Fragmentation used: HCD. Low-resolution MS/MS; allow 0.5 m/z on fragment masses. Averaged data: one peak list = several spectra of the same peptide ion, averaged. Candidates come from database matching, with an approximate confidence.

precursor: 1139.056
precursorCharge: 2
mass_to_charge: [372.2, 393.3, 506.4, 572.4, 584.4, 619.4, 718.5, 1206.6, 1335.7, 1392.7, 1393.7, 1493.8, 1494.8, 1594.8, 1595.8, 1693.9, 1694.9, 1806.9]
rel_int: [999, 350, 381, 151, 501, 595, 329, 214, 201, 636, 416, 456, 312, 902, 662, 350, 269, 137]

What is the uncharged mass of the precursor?
Evaluating 2 × (m/z − 1.00728) gives 2276.097 Da.

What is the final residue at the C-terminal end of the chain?
Lysine [K].

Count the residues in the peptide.
Residues: 20.

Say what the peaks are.
393.3 = y3; 506.4 = y4; 619.4 = y5; 718.5 = y6; 1206.6 = y10; 1335.7 = y11; 1392.7 = y12; 1493.8 = y13; 1594.8 = y14; 1693.9 = y15; 1806.9 = y16; 372.2 = b3; 584.4 = b5; 1393.7 = y12 iso1; 1494.8 = y13 iso1; 1595.8 = y14 iso1; 1694.9 = y15 iso1

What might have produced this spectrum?
LEEVLVTTGEEDEDVLLDMK
Certainty: 0.99

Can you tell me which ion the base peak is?
The ion b3 accounts for m/z 372.2: the first 3 residues (LEE), charge 1+.

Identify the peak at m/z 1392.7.
m/z 1392.7: y12, the last 12 residues (GEEDEDVLLDMK), charge 1+.

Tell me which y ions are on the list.
y3, y4, y5, y6, y10, y11, y12, y13, y14, y15 and y16.